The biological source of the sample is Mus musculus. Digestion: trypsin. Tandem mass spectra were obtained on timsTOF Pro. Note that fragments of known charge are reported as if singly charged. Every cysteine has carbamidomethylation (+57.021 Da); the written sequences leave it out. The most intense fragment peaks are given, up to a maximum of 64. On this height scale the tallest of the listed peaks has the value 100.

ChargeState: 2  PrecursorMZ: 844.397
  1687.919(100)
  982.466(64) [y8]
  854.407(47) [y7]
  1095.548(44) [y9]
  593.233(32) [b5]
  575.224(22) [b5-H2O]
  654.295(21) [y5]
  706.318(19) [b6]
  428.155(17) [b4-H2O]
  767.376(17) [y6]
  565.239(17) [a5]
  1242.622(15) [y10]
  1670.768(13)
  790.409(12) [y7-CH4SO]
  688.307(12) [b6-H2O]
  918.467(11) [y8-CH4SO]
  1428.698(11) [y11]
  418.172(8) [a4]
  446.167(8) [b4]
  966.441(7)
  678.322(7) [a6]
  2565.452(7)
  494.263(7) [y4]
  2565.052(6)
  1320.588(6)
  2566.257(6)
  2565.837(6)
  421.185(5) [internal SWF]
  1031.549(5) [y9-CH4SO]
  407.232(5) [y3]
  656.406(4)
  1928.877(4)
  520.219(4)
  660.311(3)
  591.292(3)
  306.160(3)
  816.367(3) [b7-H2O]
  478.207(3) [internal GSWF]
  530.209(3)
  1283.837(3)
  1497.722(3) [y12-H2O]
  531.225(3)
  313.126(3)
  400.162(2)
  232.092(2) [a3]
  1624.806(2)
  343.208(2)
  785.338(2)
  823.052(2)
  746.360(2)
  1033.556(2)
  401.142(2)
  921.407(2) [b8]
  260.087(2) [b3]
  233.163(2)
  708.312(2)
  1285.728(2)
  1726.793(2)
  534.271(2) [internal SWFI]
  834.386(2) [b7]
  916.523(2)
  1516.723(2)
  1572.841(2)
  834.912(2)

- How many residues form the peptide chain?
  Length: 14 residues.

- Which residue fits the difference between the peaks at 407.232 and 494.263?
  Observed 87.031, residue mass 87.032, matched to serine (S).

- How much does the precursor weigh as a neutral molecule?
  1686.779 Da; that is (m/z − 1.00728) times 2.

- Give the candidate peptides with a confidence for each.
  #1 DGSWFIQSLCSM(ox)LK (almost certain)

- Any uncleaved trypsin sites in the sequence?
  Zero.